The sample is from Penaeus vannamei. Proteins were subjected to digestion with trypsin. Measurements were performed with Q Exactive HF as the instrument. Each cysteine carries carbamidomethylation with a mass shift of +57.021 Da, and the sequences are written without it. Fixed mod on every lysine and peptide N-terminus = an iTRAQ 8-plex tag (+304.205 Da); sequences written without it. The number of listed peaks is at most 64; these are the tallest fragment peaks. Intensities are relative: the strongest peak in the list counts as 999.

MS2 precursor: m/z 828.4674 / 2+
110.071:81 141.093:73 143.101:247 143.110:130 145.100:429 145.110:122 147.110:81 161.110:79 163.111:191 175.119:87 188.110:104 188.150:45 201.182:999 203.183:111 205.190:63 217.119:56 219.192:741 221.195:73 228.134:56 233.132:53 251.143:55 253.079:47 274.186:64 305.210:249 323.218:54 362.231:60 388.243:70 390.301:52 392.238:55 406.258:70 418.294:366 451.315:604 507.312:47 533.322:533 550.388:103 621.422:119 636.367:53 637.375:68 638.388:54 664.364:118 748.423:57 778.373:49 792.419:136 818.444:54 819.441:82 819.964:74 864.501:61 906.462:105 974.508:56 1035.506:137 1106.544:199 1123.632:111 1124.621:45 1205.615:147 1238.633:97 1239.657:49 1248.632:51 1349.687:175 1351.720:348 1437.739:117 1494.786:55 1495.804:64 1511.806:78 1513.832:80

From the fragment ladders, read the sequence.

The uncharged mass of the precursor at m/z 828.4674 (2+) is 1654.920 Da.

y ions read from the C-terminal end; the starting point is water plus a proton (19.018):
y1 451.315: +432.297 = K(+304.21)
y2 550.388: +99.073 = V
y3 621.422: +71.034 = A
y5 864.501: +243.079 = a gap (could be D + Q, or E + N, in either order)
y? 1238.633: +374.132 = a gap (residues unknown)
Delta mass, final y ion to intact peptide (MH+): 417.29 = L/I with the terminal +304.21

b series, reading in from the N-terminus, initial value a proton (1.007):
b1 418.294: +417.287 = L/I with the terminal +304.21
b2 533.322: +115.028 = D
b3 664.364: +131.042 = M
b4 792.419: +128.055 = Q
b5 906.462: +114.043 = N
b6 1035.506: +129.044 = E
b7 1106.544: +71.038 = A
b8 1205.615: +99.071 = V
Final b -> MH+ less water: 432.30 = K(+304.21)

The peptide assignment is LDMQNEAVK, for which the calculated mass is 1654.917 Da. The masses do not tell L from I, so that choice is not read from the ladders.

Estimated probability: 99%
Peak labels: 305.210 = whole tag, 390.301 = a(1), 418.294 = b(1), 451.315 = y(1), 533.322 = b(2), 550.388 = y(2), 621.422 = y(3), 636.367 = a(3), 664.364 = b(3), 792.419 = b(4), 864.501 = y(5), 906.462 = b(5), 1035.506 = b(6), 1106.544 = b(7), 1205.615 = b(8), 1238.633 = y(8)